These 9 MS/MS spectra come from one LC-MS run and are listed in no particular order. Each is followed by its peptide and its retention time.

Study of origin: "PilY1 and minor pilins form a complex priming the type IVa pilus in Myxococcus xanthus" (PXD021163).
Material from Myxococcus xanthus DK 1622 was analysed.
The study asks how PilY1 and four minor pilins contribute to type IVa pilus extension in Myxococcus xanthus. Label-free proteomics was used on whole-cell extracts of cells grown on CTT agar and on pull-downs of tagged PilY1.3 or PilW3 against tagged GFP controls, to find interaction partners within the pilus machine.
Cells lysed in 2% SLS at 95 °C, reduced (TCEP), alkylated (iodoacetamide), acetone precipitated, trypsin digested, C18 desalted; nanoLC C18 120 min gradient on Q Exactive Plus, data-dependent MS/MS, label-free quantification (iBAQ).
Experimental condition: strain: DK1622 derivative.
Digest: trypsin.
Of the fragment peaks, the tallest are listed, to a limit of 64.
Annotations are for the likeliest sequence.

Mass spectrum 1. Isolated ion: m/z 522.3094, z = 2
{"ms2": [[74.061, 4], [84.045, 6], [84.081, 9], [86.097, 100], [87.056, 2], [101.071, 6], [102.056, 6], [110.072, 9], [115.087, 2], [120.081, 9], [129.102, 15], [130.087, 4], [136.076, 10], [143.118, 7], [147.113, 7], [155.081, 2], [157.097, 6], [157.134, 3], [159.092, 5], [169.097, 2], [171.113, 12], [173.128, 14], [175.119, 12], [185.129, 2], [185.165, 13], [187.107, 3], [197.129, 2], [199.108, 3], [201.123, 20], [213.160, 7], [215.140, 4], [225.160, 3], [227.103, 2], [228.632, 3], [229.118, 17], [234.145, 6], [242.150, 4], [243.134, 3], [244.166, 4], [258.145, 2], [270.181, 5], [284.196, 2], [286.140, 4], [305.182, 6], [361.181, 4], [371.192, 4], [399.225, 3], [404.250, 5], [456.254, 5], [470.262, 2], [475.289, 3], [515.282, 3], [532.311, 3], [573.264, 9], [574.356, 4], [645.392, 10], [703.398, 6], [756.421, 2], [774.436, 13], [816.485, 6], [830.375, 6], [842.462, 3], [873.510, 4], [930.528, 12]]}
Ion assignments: E-H2O immonium at 84.045, K-NH3 immonium at 84.081, L/I immonium at 86.097, Q immonium at 101.071, E immonium at 102.056, y1-H2O at 129.102, y1-NH3 at 130.087, a2 at 143.118, y1 at 147.113, int GV at 157.097, b2 at 171.113, int VE-CO at 201.123, int EL-CO at 215.140, int VE at 229.118, y2 at 234.145, int LQ at 242.150, int EL at 243.134, y5-NH3^2+ at 258.145, b3 at 270.181, int GVE at 286.140, y3 at 305.182, int ELQ at 371.192, b4 at 399.225, y4 at 404.250, int VELQ at 470.262, y5-NH3 at 515.282, y5 at 532.311, y6 at 645.392, y7-H2O at 756.421, y7 at 774.436, y8 at 873.510, y9 at 930.528
Best candidate: LGVELQVASK 99%
RT: 46.1 min

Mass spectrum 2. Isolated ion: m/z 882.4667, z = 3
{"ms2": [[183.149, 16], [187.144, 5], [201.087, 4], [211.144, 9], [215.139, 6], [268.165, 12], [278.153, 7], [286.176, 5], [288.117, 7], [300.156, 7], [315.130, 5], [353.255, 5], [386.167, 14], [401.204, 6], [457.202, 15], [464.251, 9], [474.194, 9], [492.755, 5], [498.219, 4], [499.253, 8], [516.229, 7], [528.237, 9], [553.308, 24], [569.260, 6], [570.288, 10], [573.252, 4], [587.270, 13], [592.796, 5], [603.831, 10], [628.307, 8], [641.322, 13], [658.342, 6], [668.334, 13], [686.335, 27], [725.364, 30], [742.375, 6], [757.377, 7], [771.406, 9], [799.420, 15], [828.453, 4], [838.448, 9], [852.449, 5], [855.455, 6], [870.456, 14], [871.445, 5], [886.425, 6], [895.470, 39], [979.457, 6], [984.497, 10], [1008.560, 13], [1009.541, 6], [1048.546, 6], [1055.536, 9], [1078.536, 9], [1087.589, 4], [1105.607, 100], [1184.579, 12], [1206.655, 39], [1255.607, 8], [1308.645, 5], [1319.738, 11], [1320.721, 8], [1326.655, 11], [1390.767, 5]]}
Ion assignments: int PL-CO at 183.149, int IT-CO at 187.144, int AE at 201.087, int PL at 211.144, int IT at 215.139, int PLG at 268.165, y2 at 278.153, int AIT at 286.176, int GET at 288.117, b3 at 300.156, int GGAE at 315.130, b4 at 401.204, y4 at 464.251, b5-H2O at 498.219, b5 at 516.229, y11^2+ at 553.308, b6-H2O at 569.260, b6 at 587.270, y12^2+ at 603.831, a7 at 658.342, b7 at 686.335, y7 at 725.364, b8 at 799.420, y8 at 838.448, b9-H2O at 852.449, b9 at 870.456, y9 at 895.470, b11 at 984.497, y10 at 1008.560, b12 at 1055.536, y11-H2O at 1087.589, y11 at 1105.607, b13 at 1184.579, y12 at 1206.655, b14 at 1255.607, b15-H2O at 1308.645, y13 at 1319.738, b15 at 1326.655, y14 at 1390.767
Best candidate: LGETDAVIAGGAEAAITPLGLGGFSVMK 99%
RT: 109.6 min

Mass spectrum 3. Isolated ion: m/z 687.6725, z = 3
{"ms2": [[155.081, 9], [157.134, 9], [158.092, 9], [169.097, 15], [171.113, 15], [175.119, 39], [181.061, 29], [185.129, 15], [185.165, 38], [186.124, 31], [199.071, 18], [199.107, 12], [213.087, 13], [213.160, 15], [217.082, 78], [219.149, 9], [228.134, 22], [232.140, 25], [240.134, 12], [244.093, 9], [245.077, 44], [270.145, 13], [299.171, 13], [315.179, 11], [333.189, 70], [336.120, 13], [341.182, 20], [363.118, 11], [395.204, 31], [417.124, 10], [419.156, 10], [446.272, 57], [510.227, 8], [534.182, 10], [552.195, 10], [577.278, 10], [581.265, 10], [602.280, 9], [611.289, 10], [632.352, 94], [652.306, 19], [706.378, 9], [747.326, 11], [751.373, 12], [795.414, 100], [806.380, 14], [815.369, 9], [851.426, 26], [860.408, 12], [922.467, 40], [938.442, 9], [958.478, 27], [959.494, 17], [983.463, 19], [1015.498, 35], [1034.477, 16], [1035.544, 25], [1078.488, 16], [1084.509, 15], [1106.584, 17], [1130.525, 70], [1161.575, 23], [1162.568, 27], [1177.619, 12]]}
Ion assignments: y1-NH3 at 158.092, b2-NH3 at 169.097, y1 at 175.119, b2 at 186.124, y2 at 232.140, b3-H2O at 315.179, b3 at 333.189, int DYG at 336.120, y3 at 395.204, y4 at 510.227, y5 at 581.265, y11-H2O^2+ at 602.280, y11^2+ at 611.289, y6 at 652.306, y7 at 751.373, y14-H2O^2+ at 806.380, y14^2+ at 815.369, y16^2+ at 938.442, b8-H2O at 959.494, y9 at 983.463, y10 at 1084.509
Best candidate: GKFVFFNHTMTVAADYGR 99%
Probable second peptide in the scan: DEDGYYWITGR (2+, m/z 687.80): b2 at 245.077, b4 at 417.124, y4 at 446.272, y5 at 632.352, y6 at 795.414, y7 at 958.478, y8 at 1015.498, y9 at 1130.525
RT: 64.3 min

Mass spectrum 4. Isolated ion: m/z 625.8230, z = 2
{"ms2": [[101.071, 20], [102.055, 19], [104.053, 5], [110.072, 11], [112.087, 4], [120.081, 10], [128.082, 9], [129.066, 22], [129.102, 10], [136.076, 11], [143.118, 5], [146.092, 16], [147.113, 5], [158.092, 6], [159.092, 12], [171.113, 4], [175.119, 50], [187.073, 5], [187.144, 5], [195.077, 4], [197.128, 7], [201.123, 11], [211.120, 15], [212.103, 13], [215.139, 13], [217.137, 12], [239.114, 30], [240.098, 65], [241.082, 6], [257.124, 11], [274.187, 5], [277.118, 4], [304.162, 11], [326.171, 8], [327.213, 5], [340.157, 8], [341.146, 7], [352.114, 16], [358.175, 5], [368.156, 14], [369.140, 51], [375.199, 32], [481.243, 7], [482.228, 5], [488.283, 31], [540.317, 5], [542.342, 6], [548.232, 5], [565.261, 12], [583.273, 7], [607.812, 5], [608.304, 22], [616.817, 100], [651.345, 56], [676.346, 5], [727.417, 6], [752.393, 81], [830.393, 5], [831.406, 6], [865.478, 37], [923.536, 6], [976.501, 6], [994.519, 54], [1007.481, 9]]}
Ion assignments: a1 at 101.071, E immonium at 102.055, R-NH3 immonium at 112.087, Y immonium at 136.076, y1-NH3 at 158.092, y1 at 175.119, int LT-CO at 187.144, int LT-H2O at 197.128, int LT at 215.139, b2-H2O at 239.114, b2-NH3 at 240.098, b2 at 257.124, y2 at 304.162, a3 at 358.175, b3-H2O at 368.156, b3-NH3 at 369.140, y3 at 375.199, b4-H2O at 481.243, b4-NH3 at 482.228, y4 at 488.283, b5-NH3 at 583.273, p-H2O^2+ at 616.817, y5 at 651.345, y6 at 752.393, y7 at 865.478, y8-H2O at 976.501, y8 at 994.519
Best candidate: QQELTYLAER 99%
RT: 42.6 min

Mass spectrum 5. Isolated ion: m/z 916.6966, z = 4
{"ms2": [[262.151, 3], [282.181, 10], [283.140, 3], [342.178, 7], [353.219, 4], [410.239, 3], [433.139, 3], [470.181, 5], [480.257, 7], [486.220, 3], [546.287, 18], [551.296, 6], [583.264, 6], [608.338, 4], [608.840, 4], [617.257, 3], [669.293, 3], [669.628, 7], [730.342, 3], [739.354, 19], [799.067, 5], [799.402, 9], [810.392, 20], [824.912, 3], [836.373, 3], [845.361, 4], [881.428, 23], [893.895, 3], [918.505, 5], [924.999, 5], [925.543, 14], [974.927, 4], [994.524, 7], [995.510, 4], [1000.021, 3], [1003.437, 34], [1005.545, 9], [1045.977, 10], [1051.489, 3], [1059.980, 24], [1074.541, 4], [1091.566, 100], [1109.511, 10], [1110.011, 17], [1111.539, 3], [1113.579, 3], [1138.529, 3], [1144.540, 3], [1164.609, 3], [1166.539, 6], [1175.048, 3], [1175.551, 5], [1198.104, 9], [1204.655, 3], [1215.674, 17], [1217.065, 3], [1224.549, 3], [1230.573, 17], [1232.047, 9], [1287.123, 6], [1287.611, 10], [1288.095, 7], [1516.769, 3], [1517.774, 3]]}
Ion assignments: y2 at 262.151, int PLA at 282.181, int VGGQ at 342.178, int PLAA at 353.219, int PLAAG at 410.239, b5 at 470.181, y4 at 480.257, y11^2+ at 546.287, y5 at 551.296, b6 at 583.264, b18^3+ at 669.293, b18^3+ iso1 at 669.628, b7 at 730.342, y7 at 739.354, y8 at 810.392, b14^2+ at 836.373, b8 at 845.361, y9 at 881.428, b17^2+ at 974.927, y10 at 994.524, b18^2+ at 1003.437, b19^2+ at 1059.980, y11-NH3 at 1074.541, y11 at 1091.566, b20^2+ at 1109.511, b20^2+ iso1 at 1110.011, b22^2+ at 1166.539, y12 at 1204.655, b11 at 1224.549, b23^2+ at 1230.573
Best candidate: GGSMHIFDIEHHFYGGYGIVGGQIPLAAGMAFASR 99%
RT: 101.0 min

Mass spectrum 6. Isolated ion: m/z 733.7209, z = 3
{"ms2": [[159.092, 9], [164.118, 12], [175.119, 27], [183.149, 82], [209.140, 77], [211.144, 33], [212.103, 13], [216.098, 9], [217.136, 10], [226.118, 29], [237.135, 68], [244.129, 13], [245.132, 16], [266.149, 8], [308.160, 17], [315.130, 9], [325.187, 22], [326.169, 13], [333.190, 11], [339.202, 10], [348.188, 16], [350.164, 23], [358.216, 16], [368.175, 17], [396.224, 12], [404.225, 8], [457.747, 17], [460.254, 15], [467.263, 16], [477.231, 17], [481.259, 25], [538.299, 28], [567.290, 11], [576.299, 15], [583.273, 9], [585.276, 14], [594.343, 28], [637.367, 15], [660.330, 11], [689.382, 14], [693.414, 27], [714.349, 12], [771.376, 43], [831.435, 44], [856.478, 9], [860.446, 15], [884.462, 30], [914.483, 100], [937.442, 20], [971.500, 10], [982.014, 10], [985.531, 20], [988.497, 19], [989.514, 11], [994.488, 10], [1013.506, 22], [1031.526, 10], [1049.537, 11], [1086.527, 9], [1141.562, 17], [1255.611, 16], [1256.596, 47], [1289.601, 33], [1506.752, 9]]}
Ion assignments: a2 at 209.140, b2 at 237.135, y2-NH3 at 244.129, int PQI at 339.202, y3 at 348.188, b3-H2O at 350.164, int MIL at 358.216, b3 at 368.175, y8^2+ at 457.747, y4 at 477.231, b4 at 481.259, y5 at 576.299, b5 at 594.343, y6 at 689.382, b6 at 693.414, b7 at 856.478, b8 at 971.500, y17^2+ at 982.014, y9 at 985.531, b9 at 1086.527, y13 at 1506.752
Best candidate: HVMILVYDDKAPQIVESNK 99%
RT: 60.0 min

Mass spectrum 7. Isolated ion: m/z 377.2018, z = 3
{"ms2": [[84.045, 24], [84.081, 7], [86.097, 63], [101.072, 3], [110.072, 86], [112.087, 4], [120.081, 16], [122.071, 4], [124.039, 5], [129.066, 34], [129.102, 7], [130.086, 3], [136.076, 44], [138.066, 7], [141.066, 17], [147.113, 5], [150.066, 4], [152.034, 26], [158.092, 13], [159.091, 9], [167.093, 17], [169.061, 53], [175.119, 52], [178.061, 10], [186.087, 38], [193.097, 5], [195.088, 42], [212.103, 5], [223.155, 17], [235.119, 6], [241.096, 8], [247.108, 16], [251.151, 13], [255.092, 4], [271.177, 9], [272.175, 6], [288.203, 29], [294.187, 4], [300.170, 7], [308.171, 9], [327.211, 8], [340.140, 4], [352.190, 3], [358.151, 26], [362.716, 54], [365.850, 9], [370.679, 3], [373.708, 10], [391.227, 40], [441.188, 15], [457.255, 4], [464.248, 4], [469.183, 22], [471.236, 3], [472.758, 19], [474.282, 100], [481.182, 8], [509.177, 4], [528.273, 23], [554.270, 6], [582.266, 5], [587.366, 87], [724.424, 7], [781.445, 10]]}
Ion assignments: Q-NH3 immonium at 84.045, L/I immonium at 86.097, Q immonium at 101.072, H immonium at 110.072, R-NH3 immonium at 112.087, Y immonium at 136.076, a2 at 158.092, W immonium at 159.091, int GH-CO at 167.093, b2-NH3 at 169.061, y1 at 175.119, b2 at 186.087, int GH at 195.088, int HI-CO at 223.155, int HI at 251.151, y2-NH3 at 271.177, int IW-CO at 272.175, y2 at 288.203, y4^2+ at 294.187, int IW at 300.170, int GHI at 308.171, int YGH at 358.151, y5^2+ at 362.716, y6^2+ at 391.227, y3-NH3 at 457.255, y7-NH3^2+ at 464.248, int YGHI at 471.236, y7^2+ at 472.758, y3 at 474.282, y8-NH3^2+ at 528.273, y4 at 587.366, y5 at 724.424, y6 at 781.445
Best candidate: GQYGHIWLR 99%
RT: 40.6 min

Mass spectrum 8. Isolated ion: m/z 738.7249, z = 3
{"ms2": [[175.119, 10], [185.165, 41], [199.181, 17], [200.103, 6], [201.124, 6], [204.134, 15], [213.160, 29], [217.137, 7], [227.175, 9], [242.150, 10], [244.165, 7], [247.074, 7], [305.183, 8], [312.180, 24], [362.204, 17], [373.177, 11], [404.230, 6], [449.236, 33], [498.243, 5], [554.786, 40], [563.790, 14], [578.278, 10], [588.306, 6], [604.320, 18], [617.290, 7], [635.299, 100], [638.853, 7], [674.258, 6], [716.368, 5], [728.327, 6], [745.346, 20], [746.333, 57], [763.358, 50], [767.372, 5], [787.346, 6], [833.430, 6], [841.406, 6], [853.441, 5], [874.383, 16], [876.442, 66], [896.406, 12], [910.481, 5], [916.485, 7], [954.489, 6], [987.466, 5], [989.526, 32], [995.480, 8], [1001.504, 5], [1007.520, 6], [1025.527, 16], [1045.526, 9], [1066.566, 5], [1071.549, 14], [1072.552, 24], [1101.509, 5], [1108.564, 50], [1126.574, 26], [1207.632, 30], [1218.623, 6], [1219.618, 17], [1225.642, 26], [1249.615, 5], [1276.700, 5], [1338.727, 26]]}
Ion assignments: a2 at 185.165, int LI-CO at 199.181, int TV at 201.124, y2 at 204.134, b2 at 213.160, int LI at 227.175, int IQ at 242.150, y3 at 305.183, y4 at 362.204, y8-H2O^2+ at 373.177, y5 at 449.236, b11-H2O^2+ at 554.786, b11^2+ at 563.790, y6 at 578.278, b12-H2O^2+ at 604.320, y7-H2O at 617.290, y7 at 635.299, y15-NH3^2+ at 716.368, y8-H2O at 745.346, y8-NH3 at 746.333, y8 at 763.358, b8 at 853.441, y9 at 876.442, b9 at 954.489, y10 at 989.526, y20^2+ at 1001.504, b10-H2O at 1007.520, b10 at 1025.527, b11-H2O at 1108.564, b11 at 1126.574, b12-H2O at 1207.632, b12 at 1225.642, b13 at 1338.727
Best candidate: LVETVSHSTATVLIQGESGTGK 99%
RT: 47.9 min

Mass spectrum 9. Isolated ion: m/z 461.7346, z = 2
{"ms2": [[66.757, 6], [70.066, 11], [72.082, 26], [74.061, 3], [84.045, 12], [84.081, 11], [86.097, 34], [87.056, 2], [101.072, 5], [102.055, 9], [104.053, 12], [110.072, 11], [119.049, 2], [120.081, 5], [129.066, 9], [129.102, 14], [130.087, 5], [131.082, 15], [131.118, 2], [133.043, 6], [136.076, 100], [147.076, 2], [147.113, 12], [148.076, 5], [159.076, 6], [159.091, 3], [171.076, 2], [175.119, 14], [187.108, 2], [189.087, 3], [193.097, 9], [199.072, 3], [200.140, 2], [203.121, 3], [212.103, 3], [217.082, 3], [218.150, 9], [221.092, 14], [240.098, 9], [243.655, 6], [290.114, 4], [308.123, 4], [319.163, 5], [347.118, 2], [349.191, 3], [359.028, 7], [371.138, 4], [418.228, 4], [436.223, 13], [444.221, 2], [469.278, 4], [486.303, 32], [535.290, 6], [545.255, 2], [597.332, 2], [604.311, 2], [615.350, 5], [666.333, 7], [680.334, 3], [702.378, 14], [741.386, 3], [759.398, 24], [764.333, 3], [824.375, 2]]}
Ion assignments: P immonium at 70.066, T immonium at 74.061, E-H2O immonium at 84.045, L/I immonium at 86.097, E immonium at 102.055, Y immonium at 136.076, y1 at 175.119, int SE-CO at 189.087, a2 at 193.097, int SE-H2O at 199.072, int SE at 217.082, b2 at 221.092, y4^2+ at 243.655, b3-H2O at 290.114, b3 at 308.123, y4-NH3 at 469.278, y4 at 486.303, y5-H2O at 597.332, y5 at 615.350, y6 at 702.378, y7-H2O at 741.386, y7 at 759.398
Best candidate: YGSEPTLR 99%
Probable second peptide in the scan: EQMVSMAK (2+, m/z 462.22): y1 at 147.113, y2 at 218.150, y3 at 349.191, y4 at 436.223, y5 at 535.290, y6 at 666.333
RT: 20.1 min